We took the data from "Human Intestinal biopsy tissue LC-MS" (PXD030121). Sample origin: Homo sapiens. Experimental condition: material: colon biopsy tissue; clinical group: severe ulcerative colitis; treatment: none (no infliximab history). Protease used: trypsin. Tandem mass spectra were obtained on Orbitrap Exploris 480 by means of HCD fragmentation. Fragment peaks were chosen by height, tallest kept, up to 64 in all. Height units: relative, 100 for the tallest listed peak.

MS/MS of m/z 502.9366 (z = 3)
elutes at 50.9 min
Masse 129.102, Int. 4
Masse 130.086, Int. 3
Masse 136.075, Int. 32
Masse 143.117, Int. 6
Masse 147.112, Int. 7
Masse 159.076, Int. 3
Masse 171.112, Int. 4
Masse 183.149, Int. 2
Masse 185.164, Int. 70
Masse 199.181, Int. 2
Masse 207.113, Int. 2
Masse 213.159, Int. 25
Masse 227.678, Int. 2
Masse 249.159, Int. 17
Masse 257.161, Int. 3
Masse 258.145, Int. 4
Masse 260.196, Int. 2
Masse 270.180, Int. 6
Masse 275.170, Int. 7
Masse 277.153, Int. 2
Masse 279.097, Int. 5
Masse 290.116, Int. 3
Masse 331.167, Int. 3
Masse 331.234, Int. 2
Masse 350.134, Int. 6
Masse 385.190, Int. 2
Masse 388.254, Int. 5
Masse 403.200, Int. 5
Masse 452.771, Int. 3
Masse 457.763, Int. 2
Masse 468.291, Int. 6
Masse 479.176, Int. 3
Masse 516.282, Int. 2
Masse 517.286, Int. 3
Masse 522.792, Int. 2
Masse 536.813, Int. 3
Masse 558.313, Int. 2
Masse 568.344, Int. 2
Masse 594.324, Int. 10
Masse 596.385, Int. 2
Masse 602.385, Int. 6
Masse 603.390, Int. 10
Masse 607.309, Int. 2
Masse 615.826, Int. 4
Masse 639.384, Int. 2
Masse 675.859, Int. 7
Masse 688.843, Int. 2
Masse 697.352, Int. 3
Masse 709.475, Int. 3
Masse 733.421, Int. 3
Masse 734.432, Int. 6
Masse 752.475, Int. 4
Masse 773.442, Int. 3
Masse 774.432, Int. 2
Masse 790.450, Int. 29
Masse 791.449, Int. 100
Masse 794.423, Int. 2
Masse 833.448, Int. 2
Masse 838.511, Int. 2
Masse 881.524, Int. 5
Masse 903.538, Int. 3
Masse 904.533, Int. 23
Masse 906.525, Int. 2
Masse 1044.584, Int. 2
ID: LYDAYELK(+43.01)HALK (prob. 70%)
Observed mass: 1505.788 Da
Peaks accounted for: y1-18 at 129.102; y1-17 at 130.086; immonium Y at 136.075; y1 at 147.112; a2 at 249.159; y2 at 260.196; b2 at 277.153; y3 at 331.234; y4 at 468.291; y8^2 at 522.792; y9^2 at 558.313; y10-17^2 at 607.309; y10^2 at 615.826; y5 at 639.384; y11-17^2 at 688.843; y11^2 at 697.352; y6 at 752.475; y7 at 881.524; y8 at 1044.584